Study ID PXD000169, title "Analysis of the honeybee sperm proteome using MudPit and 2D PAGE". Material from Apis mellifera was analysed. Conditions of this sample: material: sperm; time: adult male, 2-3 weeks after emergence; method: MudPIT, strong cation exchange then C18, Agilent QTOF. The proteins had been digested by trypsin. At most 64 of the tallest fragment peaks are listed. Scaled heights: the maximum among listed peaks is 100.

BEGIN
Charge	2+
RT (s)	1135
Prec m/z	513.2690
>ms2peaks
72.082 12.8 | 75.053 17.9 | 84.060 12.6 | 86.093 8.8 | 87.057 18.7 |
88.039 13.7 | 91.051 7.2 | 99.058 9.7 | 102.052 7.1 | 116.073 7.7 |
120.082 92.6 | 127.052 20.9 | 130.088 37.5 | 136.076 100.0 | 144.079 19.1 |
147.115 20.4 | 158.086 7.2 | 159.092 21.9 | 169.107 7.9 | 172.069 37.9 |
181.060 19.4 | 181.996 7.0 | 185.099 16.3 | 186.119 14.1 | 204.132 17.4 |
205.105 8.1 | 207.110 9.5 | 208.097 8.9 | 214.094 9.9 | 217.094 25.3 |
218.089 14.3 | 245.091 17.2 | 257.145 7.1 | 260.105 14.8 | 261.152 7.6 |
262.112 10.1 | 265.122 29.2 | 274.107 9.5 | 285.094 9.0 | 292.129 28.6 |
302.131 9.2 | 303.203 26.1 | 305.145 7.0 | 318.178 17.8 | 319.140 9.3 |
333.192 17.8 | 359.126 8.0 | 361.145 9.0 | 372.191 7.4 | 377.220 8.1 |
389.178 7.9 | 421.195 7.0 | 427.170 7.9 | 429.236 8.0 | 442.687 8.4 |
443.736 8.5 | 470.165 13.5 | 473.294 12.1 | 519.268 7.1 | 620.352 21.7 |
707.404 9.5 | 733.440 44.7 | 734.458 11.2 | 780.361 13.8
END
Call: NGFSFGLVGK [90%]
Mods: none | Chemical formula: C48H72N12O13 | Monoisotopic mass: 1024.5342 Da | Precursor mass error: -10.5 ppm | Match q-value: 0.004 | Protein: Outer dense fiber protein 3-B (LOC725444, A0A7M7MW81) | Position in protein: 79-88 | Species: Apis mellifera | Precursor neutral mass: 1024.523 Da | Stretches of unproven order: N1-G2, G6-L7
Ion assignments: 120.08 [Imm-F], 172.07 [b2], 130.09 [y1-17], 292.13 [int. GFS], 303.20 [y3], 620.35 [y6], 147.12 [y1], 144.08 [a2], 87.06 [a1], 318.18 [int. FGL], 204.13 [y2], 186.12 [y2-18], 72.08 [Imm-V], 473.29 [y5], 707.40 [y7], 319.14 [b3], 86.09 [Imm-L/I]